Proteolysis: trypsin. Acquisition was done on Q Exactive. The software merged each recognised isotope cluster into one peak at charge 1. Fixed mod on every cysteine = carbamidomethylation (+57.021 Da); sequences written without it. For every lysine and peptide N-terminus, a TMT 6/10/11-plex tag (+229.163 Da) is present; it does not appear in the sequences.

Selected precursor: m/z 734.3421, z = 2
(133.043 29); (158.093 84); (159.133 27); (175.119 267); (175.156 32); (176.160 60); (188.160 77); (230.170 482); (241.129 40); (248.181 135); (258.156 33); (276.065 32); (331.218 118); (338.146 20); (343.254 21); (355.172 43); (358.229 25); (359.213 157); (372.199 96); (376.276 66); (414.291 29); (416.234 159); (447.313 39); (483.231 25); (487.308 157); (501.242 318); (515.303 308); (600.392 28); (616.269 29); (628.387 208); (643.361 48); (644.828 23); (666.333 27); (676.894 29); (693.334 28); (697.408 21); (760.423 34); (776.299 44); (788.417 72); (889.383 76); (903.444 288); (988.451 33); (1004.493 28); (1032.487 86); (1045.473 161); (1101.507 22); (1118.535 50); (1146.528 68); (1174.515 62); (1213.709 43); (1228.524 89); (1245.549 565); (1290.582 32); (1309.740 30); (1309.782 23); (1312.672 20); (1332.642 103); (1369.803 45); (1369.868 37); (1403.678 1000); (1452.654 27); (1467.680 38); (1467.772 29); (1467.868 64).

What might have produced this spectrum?
EGVLCDENM[+15.9949]R (firm, 99%)

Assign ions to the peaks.
175.119 y1; 359.213 b1; 416.234 b2; 515.303 b3; 628.387 b4; 788.417 b5; 903.444 b6; 1032.487 b7; 1146.528 b8; 158.093 y1-NH3; 258.156 y2-CH4SO; 372.199 y3-CH4SO; 501.242 y4-CH4SO; 616.269 y5-CH4SO; 776.299 y6-CH4SO; 889.383 y7-CH4SO; 988.451 y8-CH4SO; 1045.473 y9-CH4SO; 331.218 a1; 487.308 a3; 600.392 a4; 760.423 a5; 1004.493 a7; 1118.535 a8; 1467.680 precursor; 133.043 C(cam) immonium; 230.170 cleaved tag

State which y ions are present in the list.
y1.

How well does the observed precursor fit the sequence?
Referenced to the computed m/z of 734.3421, the error is 0.0 ppm.

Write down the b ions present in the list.
b1, b2, b3, b4, b5, b6, b7 and b8.

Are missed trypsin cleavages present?
Zero missed sites.